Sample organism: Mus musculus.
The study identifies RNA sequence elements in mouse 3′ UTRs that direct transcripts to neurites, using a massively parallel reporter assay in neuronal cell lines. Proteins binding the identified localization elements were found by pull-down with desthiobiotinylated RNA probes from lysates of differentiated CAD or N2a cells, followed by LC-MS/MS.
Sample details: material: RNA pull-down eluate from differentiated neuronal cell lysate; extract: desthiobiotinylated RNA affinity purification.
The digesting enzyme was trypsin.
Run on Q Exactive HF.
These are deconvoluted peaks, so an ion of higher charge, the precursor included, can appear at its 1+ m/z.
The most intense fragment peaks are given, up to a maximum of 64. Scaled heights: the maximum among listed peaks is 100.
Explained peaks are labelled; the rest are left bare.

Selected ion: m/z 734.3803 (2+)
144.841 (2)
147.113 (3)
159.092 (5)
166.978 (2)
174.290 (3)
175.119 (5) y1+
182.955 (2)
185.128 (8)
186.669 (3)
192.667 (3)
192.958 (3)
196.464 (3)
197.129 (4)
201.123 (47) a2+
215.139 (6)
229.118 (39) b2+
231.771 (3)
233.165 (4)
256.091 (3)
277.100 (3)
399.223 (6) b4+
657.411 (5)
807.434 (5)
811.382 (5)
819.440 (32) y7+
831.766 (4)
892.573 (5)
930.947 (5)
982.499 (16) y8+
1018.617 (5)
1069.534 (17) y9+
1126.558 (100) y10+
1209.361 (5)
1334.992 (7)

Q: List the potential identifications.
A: DLIGSYAMTELVR - high